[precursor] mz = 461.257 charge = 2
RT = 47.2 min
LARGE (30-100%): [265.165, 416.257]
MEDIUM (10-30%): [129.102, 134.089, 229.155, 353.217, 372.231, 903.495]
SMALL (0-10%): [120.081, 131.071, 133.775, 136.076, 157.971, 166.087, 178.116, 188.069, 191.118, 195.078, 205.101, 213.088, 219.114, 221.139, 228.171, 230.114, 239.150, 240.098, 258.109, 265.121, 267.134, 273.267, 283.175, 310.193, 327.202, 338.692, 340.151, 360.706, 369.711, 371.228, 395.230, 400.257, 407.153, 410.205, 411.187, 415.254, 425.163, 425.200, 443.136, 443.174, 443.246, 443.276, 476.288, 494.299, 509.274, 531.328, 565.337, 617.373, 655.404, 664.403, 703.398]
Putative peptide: QEVAVKTF (0.90)
Modified residues: none
Calculated mass: 920.4967 Da
Explained intensity: 15%
Organism: Homo sapiens
Ions assigned:
y1: 166.087
y2: 267.134
y3: 395.230
y4: 494.299
y5: 565.337
y5 2+: 283.175
y6: 664.403
b2: 258.109
y4-H2O: 476.288
b2-H2O: 240.098
b3-NH3: 340.151
b4-H2O: 410.205
b4-NH3: 411.187
b5-H2O: 509.274
b7-H2O 2+: 369.711
a2: 230.114
Imm-F: 120.081

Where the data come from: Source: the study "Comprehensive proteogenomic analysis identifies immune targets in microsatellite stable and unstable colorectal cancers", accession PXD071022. Biological source: Homo sapiens. Recorded for this sample: material: primary tumor tissue (large intestine); clinical group: colorectal adenocarcinoma; extract: HLA class I peptides (W6/32 immunoprecipitation). No protease was used to prepare these peptides. The measurements were made on Orbitrap Ascend.